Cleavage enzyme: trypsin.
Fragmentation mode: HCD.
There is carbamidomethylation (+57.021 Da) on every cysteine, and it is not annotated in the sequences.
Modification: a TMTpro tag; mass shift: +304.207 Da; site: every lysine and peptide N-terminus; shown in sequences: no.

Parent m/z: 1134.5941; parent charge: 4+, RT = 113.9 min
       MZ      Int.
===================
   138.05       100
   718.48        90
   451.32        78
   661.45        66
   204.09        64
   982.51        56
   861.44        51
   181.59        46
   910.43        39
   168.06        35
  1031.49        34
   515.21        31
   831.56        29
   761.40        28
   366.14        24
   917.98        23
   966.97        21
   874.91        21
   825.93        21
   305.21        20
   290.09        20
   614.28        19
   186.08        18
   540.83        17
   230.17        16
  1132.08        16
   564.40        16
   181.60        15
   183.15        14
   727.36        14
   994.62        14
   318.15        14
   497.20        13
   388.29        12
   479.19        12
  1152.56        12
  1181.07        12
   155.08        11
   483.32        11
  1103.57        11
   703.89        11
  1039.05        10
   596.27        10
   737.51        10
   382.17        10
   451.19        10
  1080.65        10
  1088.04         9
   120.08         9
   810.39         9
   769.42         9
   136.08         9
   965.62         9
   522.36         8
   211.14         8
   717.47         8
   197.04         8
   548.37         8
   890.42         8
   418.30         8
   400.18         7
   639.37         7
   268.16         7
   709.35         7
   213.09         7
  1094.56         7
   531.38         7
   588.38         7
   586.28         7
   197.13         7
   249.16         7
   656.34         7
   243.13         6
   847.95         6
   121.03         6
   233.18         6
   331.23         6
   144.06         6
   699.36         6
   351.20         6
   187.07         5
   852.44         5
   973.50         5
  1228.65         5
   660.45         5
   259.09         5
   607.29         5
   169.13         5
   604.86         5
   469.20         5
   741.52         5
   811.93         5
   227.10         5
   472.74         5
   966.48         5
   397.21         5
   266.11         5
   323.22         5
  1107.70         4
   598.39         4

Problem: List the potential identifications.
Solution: KLDDQS[+79.9663]EDEALELEGPLIMPGSGTDVLYIGPLK, near certain

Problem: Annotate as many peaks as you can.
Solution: 136.08 (imm. Y); 155.08 (int(GP)); 183.15 (int(PL-CO)); 187.07 (int(EG)); 211.14 (int(PL)); 243.13 (int(LE)); 268.16 (int(GPL)); 305.21 (cleaved tag); 331.23 (y3^2); 397.21 (int(LEGP)); 400.18 (int(PGSGT)); 451.32 (y1); 483.32 (b3^2); 515.21 (int(PGSGTD)); 540.83 (b4^2); 564.40 (y2); 604.86 (b5^2); 639.37 (b6-H3PO4^2); 661.45 (y3); 703.89 (b7-H3PO4^2); 718.48 (y4); 737.51 (b1); 761.40 (b8-H3PO4^2); 810.39 (b8^2); 825.93 (b9-H3PO4^2); 831.56 (y5); 861.44 (b10-H3PO4^2); 874.91 (b9^2); 910.43 (b10^2); 917.98 (b11-H3PO4^2); 965.62 (b3); 966.97 (b11^2); 982.51 (b12-H3PO4^2); 994.62 (y6); 1031.49 (b12^2); 1039.05 (b13-H3PO4^2); 1080.65 (b4); 1088.04 (b13^2); 1103.57 (b14-H3PO4^2); 1107.70 (y7); 1132.08 (b15-H3PO4^2); 1152.56 (b14^2); 1181.07 (b15^2)

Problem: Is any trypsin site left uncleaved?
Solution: Missed cleavage count: 1; located after K1.

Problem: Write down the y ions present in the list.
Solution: y1, y2, y3, y4, y5, y6 and y7.

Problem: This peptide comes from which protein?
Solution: Fermitin family member 2 (Fermt2, A6X940), residues 154 to 186.

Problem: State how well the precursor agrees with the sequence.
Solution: m/z calculated: 1134.5980. Resulting error: -3.4 ppm.